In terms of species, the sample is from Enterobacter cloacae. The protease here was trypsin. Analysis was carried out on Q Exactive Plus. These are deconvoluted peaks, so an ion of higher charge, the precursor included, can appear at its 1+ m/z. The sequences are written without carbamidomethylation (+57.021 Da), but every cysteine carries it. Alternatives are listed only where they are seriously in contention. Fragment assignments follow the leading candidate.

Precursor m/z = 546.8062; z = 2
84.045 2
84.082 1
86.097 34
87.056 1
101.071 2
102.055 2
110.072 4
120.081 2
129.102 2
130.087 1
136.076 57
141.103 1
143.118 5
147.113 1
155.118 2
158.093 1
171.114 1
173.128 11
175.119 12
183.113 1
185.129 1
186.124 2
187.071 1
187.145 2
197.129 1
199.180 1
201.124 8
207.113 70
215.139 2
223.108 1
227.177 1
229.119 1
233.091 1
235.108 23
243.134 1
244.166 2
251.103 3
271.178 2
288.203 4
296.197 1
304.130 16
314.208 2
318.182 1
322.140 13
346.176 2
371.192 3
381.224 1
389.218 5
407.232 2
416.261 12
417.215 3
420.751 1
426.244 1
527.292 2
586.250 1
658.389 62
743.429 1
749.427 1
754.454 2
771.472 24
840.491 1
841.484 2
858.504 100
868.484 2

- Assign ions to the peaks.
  {"175.12": "y1", "288.20": "y2", "416.26": "y3", "658.39": "y5", "771.47": "y6", "858.50": "y7", "235.11": "b2", "322.14": "b3", "158.09": "y1-17", "271.18": "y2-17", "527.29": "y4-18", "840.49": "y7-18", "841.48": "y7-17", "420.75": "y7-18^2", "304.13": "b3-18", "417.22": "b4-18", "207.11": "a2", "173.13": "internal SL-28", "183.11": "internal SL-18", "199.18": "internal LL-28", "201.12": "internal SL", "215.14": "internal LE-28", "223.11": "internal YS-28", "227.18": "internal LL", "233.09": "internal YS-18", "243.13": "internal LE", "251.10": "internal YS", "296.20": "internal SLL-18", "314.21": "internal SLL", "371.19": "internal LEQ", "84.05": "immonium E-18", "86.10": "immonium L/I", "101.07": "immonium Q", "102.06": "immonium E", "136.08": "immonium Y"}

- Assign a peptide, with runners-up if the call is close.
  1) AYSLLEQLR (prob. 0.99)